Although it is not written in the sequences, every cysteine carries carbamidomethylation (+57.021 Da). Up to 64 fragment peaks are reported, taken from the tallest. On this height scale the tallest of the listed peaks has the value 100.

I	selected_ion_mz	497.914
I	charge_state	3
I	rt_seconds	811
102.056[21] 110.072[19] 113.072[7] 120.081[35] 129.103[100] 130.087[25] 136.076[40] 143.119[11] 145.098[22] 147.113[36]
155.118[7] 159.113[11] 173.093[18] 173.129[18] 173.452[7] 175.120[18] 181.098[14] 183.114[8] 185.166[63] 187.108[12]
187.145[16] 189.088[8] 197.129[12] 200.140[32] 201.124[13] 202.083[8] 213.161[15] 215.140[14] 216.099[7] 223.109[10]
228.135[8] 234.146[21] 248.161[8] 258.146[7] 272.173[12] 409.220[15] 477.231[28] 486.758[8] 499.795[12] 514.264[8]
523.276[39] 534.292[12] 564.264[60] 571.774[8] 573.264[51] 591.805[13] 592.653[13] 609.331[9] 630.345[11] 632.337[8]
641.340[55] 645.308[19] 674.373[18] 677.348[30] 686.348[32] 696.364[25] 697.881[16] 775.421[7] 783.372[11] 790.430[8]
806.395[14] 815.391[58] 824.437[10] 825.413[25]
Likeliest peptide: TRGEEIEISGADSK (almost certain, 99%)
Mods: none
Monoisotopic mass: 1490.7213 Da
Explained intensity: 38%
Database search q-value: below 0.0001
Fragment annotation:
102.056	imm(E)
129.103	y_1-H2O
130.087	y_1-NH3
147.113	y_1
216.099	internal SGA
234.146	y_2
258.146	internal ISG
477.231	y_5
564.264	y_6
573.264	b_5
677.348	y_7
686.348	b_6
806.395	y_8
815.391	b_7

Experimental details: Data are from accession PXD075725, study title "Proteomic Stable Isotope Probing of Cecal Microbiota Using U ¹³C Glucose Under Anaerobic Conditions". Sample details: organism: mouse cecal microbiota; treatment: 100% U-13C glucose labelling; medium: deoxygenated M9 medium with 0.3 g/L sodium thioglycolate; setting: anaerobic incubation. enzyme=trypsin. Run on Orbitrap Fusion Lumos, fragmented with HCD.